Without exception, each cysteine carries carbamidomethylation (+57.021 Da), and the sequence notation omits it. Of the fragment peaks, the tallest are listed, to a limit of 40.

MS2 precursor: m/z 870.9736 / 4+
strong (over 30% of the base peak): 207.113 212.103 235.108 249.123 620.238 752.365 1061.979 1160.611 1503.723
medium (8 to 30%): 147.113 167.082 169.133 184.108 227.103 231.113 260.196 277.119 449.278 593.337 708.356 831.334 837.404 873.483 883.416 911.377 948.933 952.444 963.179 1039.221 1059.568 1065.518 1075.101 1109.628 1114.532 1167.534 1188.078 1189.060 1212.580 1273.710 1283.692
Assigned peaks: 147.113 -> y1; 449.278 -> y8^2; 1109.628 -> y10; 1283.692 -> y12; 1075.101 -> y21^2
Plausible peptides:
1. IGPVEVESALAEHPAVLESAVVSSPDPIRGEVVK (60%)

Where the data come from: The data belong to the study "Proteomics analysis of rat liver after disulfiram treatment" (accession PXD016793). Sample species: Rattus norvegicus. Conditions of this sample: strain: Sprague-Dawley; material: liver; treatment: none (standard diet alone); dose: 0 mg/kg body weight; medium: standard diet; time: 12 weeks. Digested with trypsin. Fragmentation: HCD; instrument: Q Exactive.